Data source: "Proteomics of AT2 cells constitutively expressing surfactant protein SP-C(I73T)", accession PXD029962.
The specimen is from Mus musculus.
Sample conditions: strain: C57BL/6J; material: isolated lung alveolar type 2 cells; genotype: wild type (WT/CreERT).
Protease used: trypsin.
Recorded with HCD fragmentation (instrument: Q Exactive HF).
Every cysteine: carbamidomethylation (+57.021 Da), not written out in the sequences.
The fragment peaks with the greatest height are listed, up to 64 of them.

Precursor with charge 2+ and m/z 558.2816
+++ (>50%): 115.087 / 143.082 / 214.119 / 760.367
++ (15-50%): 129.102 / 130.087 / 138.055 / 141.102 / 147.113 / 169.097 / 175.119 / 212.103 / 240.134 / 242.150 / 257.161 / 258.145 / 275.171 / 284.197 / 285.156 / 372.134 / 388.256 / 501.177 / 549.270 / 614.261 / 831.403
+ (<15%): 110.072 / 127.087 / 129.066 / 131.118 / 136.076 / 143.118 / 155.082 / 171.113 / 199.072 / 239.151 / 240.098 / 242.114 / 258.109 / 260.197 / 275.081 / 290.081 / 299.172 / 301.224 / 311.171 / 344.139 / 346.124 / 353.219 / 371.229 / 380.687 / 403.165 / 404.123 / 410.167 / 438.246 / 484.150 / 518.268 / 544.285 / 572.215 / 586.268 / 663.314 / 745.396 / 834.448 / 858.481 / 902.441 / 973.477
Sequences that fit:
1) AAAAAPNCELK (confidence 0.99)
Modifications: only the fixed ones
Molecular formula: C46H78N14O16S
Calculated mass: 1114.5441 Da
Matched intensity: 69%
Species: Mus musculus
Precursor neutral mass: 1114.549 Da
Peak assignments:
y1 147.113
y2 260.197
y4 549.270
y5 663.314
y6 760.367
y6++ 380.687
y7 831.403
y8 902.441
y9 973.477
b2 143.082
b3 214.119
b4 285.156
y1-H2O 129.102
y1-NH3 130.087
y3-H2O 371.229
a2 115.087
a4 257.161
AP-CO internal 141.102
AP internal 169.097
PN internal 212.103
AAP internal 240.134
NC internal 275.081
CE internal 290.081
AAAP internal 311.171
PNC internal 372.134
CEL internal 403.165
NCE internal 404.123
PNCE internal 501.177
PNCEL internal 614.261